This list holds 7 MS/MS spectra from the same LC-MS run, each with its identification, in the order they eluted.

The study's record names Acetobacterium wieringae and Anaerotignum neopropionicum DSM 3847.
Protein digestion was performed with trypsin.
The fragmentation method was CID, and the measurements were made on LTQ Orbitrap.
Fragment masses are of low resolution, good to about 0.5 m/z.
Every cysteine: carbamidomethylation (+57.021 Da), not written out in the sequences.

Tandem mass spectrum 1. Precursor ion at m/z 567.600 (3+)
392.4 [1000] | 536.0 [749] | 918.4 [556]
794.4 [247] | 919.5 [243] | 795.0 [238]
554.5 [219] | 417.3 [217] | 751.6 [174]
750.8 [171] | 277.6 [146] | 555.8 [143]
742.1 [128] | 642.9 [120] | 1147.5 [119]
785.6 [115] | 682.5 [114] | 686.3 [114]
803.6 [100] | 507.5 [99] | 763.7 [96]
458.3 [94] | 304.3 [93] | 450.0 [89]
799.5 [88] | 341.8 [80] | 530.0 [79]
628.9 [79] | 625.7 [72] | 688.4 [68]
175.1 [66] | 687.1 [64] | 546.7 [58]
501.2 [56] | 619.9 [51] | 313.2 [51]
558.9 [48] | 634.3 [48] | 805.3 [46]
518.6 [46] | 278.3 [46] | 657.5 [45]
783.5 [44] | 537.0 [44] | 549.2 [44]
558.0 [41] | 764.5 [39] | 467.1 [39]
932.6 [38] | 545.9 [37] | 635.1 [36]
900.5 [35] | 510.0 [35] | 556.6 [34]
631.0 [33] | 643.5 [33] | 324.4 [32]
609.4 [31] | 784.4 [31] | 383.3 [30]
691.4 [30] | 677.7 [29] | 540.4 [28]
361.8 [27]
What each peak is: 392.4 y7^2, 918.4 b8, 794.4 y14^2, 919.5 b8 iso1, 554.5 y4, 417.3 y3 or b4, 750.8 y13^2, 742.1 y13-H2O^2, 642.9 b12^2 or y11^2, 1147.5 b11, 785.6 y14-H2O^2 or b7-H2O, 682.5 y6, 686.3 y12^2, 803.6 b7, 507.5 y9^2, 763.7 b14^2, 458.3 y12^3, 304.3 y2, 450.0 y8^2, 341.8 y6^2, 688.4 b6, 175.1 y1, 783.5 y7, 900.5 b8-H2O
Suggested sequence: LSESRDDDTGAHIER, probability 99%
Chemical formula: C67H109N23O29 | Source protein: HD domain-containing protein (FXB42_06895, A0A5D0WQ51)

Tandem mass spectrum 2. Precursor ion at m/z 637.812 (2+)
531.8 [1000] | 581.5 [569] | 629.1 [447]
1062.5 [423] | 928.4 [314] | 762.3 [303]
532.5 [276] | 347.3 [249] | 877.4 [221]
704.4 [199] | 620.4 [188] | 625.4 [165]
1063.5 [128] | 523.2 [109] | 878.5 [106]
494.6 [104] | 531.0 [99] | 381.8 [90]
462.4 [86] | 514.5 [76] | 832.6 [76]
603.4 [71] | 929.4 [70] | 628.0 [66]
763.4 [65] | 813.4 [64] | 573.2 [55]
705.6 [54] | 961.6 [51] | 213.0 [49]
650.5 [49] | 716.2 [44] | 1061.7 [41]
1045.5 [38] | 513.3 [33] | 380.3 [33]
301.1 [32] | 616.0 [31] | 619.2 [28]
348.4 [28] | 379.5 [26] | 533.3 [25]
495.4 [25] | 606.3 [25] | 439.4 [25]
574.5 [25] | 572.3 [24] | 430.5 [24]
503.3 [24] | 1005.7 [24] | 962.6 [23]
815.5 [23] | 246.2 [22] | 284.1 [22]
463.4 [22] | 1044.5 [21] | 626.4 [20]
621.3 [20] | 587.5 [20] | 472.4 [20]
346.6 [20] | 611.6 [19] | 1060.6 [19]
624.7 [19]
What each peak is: 531.8 y9^2, 581.5 y10^2, 629.1 p-H2O^2, 1062.5 y9, 928.4 b8, 762.3 y6, 347.3 y3, 877.4 y7, 625.4 y5, 1063.5 y9 iso1, 878.5 y7 iso1, 381.8 y6^2, 462.4 y4, 929.4 b8 iso1, 763.4 y6 iso1, 813.4 b7, 650.5 b6, 1045.5 y9-NH3, 513.3 b5, 380.3 b4-H2O, 503.3 y8^2, 246.2 y2, 463.4 y4 iso1, 1044.5 y9-H2O, 626.4 y5 iso1
Suggested sequence: IVGQDHYDTAR, probability 99%
Chemical formula: C54H83N17O19 | Source protein: ATP synthase subunit beta (atpD_2, A0A1F2PFQ4)

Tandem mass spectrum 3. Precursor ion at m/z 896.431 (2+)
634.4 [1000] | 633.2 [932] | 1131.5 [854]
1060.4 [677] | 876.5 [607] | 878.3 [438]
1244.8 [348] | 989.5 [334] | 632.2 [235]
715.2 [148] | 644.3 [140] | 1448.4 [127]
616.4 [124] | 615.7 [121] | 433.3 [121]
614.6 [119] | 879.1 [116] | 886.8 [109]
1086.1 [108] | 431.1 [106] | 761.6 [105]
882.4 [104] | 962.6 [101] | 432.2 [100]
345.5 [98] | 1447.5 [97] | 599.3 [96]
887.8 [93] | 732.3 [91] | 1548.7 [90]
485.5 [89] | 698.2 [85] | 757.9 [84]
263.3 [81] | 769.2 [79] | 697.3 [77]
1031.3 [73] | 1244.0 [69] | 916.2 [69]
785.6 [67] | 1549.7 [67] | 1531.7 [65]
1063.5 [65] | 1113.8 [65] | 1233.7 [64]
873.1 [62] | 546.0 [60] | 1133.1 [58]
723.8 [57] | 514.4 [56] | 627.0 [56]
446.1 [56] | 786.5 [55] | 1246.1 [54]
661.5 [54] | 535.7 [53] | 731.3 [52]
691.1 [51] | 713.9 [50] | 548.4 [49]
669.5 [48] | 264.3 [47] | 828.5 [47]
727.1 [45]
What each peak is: 633.2 y7, 1131.5 y12, 1060.4 y11, 876.5 y9, 1244.8 y13, 989.5 y10, 715.2 b7-NH3, 644.3 b6-NH3, 616.4 y7-NH3, 761.6 y8, 345.5 y3, 1447.5 b15, 732.3 b7, 1548.7 b16, 1031.3 b10, 1549.7 b16 iso1, 1531.7 b16-NH3, 661.5 b6, 548.4 b5
Suggested sequence: NDNGFIAALDQSGGSTPK, probability 99%
Chemical formula: C75H118N22O29

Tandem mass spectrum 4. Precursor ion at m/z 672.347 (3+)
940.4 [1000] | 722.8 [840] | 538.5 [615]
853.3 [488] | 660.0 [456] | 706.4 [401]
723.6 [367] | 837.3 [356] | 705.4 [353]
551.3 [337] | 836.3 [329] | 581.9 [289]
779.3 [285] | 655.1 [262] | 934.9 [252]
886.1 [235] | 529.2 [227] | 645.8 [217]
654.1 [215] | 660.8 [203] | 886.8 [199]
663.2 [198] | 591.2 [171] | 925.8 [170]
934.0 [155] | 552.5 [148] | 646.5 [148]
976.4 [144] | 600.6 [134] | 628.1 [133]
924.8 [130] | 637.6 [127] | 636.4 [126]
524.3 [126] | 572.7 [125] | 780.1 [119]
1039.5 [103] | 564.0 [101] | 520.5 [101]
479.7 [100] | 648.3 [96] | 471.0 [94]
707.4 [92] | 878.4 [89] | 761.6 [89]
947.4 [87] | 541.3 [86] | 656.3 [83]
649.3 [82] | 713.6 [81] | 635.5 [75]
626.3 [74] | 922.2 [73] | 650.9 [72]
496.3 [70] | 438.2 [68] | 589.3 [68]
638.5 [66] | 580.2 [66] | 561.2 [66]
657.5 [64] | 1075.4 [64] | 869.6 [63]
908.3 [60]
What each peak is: 940.4 y8, 538.5 b10^2, 853.3 y7, 706.4 y6, 581.9 b11^2, 934.9 b17^2 or y17-H2O^2, 591.2 y5, 976.4 b9, 628.1 y11^2, 1039.5 y9, 520.5 y9^2, 707.4 y6 iso1, 878.4 b16^2, 761.6 b7 or b14-H2O^2, 561.2 b5, 869.6 b16-H2O^2, 908.3 y16^2
Suggested sequence: KALFTTVTNVSFDDESIK, probability 99%
Chemical formula: C90H143N21O31

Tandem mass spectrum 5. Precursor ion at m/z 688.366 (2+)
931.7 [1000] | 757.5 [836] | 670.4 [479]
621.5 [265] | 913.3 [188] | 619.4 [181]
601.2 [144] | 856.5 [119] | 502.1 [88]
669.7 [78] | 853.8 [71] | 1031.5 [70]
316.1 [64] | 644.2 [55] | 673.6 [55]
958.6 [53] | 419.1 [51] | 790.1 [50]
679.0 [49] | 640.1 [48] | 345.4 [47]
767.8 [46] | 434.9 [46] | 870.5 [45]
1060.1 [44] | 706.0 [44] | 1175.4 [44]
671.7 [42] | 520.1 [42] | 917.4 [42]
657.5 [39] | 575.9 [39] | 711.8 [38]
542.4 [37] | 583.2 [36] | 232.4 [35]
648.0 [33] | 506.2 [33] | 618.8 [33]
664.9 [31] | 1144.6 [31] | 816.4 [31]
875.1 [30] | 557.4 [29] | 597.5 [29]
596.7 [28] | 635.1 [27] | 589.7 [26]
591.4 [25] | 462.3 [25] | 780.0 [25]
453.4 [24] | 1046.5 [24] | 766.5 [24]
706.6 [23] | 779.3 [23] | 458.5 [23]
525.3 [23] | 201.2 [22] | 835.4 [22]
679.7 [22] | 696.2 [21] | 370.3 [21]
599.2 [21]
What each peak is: 757.5 y7, 670.4 y6, 913.3 y9, 619.4 b6, 601.2 b6-H2O, 856.5 y8, 502.1 b5-H2O, 1031.5 b10, 316.1 b3, 345.4 y3, 520.1 b5, 1144.6 b11, 201.2 b2
Suggested sequence: SLDFGVSPDILGR, probability 99%
Chemical formula: C61H98N16O20 | Source protein: V-type ATP synthase beta chain (ntpB, A0A136WD19)

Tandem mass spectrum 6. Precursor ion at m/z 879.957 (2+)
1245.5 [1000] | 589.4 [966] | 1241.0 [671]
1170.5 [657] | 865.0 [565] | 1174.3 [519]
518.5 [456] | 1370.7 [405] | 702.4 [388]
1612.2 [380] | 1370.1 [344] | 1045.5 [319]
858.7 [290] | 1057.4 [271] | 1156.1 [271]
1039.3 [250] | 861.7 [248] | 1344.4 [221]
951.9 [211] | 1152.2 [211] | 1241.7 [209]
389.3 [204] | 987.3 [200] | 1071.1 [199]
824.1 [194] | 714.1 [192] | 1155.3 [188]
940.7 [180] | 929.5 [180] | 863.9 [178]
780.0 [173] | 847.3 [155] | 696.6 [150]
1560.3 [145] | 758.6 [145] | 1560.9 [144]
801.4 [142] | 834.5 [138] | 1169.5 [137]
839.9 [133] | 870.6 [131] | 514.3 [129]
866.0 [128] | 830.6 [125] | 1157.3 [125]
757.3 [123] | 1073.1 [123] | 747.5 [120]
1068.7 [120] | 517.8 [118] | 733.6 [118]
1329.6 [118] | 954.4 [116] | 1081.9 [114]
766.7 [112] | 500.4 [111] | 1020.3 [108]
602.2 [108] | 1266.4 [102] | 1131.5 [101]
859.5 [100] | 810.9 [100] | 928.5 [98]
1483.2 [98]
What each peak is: 1245.5 y11, 589.4 y5, 1170.5 b11, 1174.3 y10, 518.5 y4, 1370.7 b13, 702.4 y6, 1045.5 y9, 1057.4 b10, 1241.7 b12, 389.3 y3, 714.1 b7, 1560.9 y14, 801.4 y7, 514.3 b5, 830.6 y15^2
Suggested sequence: VVSEVAEDEVLAELEK, probability 99%
Chemical formula: C76H127N17O30 | Source protein: Trigger factor (tig, A0A136WDY1)

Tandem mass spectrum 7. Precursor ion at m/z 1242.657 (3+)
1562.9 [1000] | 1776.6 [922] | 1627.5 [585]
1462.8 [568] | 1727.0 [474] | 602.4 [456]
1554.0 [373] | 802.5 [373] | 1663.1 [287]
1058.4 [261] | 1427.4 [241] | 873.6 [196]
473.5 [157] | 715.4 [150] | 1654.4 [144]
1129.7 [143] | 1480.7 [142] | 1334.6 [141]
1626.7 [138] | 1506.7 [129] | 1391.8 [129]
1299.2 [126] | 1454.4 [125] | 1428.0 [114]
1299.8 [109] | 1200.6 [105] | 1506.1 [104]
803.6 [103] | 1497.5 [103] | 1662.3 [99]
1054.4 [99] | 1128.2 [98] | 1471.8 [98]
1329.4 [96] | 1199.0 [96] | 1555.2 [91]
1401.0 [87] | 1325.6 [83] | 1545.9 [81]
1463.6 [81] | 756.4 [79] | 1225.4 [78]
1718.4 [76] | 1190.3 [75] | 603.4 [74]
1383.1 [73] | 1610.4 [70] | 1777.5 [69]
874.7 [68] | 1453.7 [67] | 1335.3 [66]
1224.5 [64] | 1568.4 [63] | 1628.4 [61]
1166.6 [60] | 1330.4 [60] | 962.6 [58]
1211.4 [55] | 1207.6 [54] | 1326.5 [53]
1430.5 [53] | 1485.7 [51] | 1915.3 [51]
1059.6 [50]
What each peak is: 1562.9 b31^2, 1776.6 b35^2, 1627.5 b32^2, 1462.8 b29^2, 1727.0 b34^2, 602.4 y5, 1554.0 b31-H2O^2 or y16-NH3, 802.5 y7, 1663.1 b33^2, 1058.4 y10, 1427.4 b28^2, 873.6 y8, 473.5 y4, 715.4 y6, 1129.7 y11, 1480.7 b14, 1334.6 b26^2, 1506.7 b30^2, 1391.8 b27^2, 1299.2 b25^2, 1200.6 y12, 803.6 y7 iso1, 1497.5 b30-H2O^2, 1128.2 b21^2, 1471.8 y15, 1329.4 y26^2, 1199.0 b23^2, 1401.0 y14, 756.4 b7, 1190.3 b23-H2O^2, 603.4 y5 iso1, 874.7 y8 iso1, 1485.7 y29^2, 1059.6 y10 iso1
Suggested sequence: AQKDSLLAQNQAIVAEYQAIVAAEAANAASIEAQVR, probability 90%
Chemical formula: C160H265N47O55